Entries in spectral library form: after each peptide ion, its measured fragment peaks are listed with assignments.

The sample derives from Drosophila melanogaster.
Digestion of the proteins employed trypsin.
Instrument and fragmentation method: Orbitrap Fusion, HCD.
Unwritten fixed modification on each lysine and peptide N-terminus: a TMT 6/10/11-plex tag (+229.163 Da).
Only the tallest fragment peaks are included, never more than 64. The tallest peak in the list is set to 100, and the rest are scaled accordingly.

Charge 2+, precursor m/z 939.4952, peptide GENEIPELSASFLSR
659.320, 100% (b4); 772.404, 80% (b5); 1106.583, 75% (y10); 230.170, 41% (cleaved tag); 631.325, 41% (a4);
744.409, 25% (a5); 880.489, 21% (y8); 998.499, 21% (b7); 1720.854, 20%; 175.119, 20% (y1);
530.277, 18% (b3); 1219.668, 18% (y11); 416.234, 18% (b2); 930.987, 15% (precursor-NH3++); 227.103, 14% (internal-PE);
388.239, 12% (a2); 930.489, 11% (precursor-H2O++); 376.276, 10%; 287.191, 10% (b1); 1462.754, 9% (y13);
1719.854, 9%; 248.181, 9%; 767.405, 9% (y7); 340.187, 8% (internal-EIP); 1088.575, 8% (y10-H2O);
409.208, 7%; 120.081, 7% (imm. F); 1089.562, 6% (y10-NH3); 1111.584, 6% (b8); 245.124, 6% (y2-NH3);
502.282, 6% (a3); 1703.836, 5%; 1348.711, 5% (y12); 1705.841, 5%; 717.398, 5%;
680.373, 5% (y6); 427.218, 5% (internal-PELS); 609.335, 5% (y5); 1702.835, 5%; 262.151, 5% (y2);
1648.816, 4%; 158.092, 4% (y1-NH3); 358.208, 4% (y3-NH3); 375.235, 4% (y3); 188.160, 4%;
1338.675, 4% (b11-H2O); 970.504, 4% (a7); 1009.533, 4% (y9); 567.277, 3%; 1356.685, 3% (b11);
259.197, 3% (a1); 522.304, 3% (y4); 199.108, 3% (internal-PE-CO); 658.315, 3%; 1198.617, 3% (b9);
186.153, 3%; 1445.731, 3% (y13-NH3); 201.123, 3% (internal-LS); 924.489, 3%; 934.457, 3%;
433.261, 3%; 375.166, 3%; 714.346, 3%; 480.245, 3%
Match probability: 99%